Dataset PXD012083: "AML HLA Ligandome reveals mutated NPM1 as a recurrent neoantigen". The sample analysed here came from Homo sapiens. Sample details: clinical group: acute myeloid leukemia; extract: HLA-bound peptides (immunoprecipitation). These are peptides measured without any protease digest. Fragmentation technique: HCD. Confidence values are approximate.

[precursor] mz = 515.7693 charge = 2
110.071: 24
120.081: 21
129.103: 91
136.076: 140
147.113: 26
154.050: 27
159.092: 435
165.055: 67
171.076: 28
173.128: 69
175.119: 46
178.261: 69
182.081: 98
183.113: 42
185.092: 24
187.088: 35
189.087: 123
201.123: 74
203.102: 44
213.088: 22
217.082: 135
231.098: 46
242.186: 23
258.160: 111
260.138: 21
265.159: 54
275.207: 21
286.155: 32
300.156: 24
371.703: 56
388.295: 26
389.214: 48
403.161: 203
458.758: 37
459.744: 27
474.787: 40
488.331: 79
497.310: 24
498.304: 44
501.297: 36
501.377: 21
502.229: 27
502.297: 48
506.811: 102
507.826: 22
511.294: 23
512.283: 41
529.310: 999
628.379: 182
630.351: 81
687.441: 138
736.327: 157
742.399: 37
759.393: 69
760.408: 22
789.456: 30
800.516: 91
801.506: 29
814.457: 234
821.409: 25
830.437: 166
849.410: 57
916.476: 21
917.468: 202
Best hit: SEWVPVSAR (prob. 0.99)
Modified residues: none
Formula: C46H71N13O14
Precursor mass error: -0.3 ppm
Intensity explained: 49%
Bond coverage: 4 of 8
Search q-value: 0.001
Protein: Myosin-binding protein H (MYBPH, Q13203)
Taxon: Homo sapiens
Order not fixed by the main ion series: S1-E2, P5-A8
Marked peaks: [(159.092, "immonium W"), (175.119, "y1"), (189.087, "a2"), (217.082, "b2"), (258.160, "int. WV-CO"), (265.159, "y5++"), (286.155, "int. WV"), (403.161, "b3"), (502.229, "b4"), (511.294, "y5-H2O"), (512.283, "y5-NH3"), (529.310, "y5"), (628.379, "y6"), (814.457, "y7")]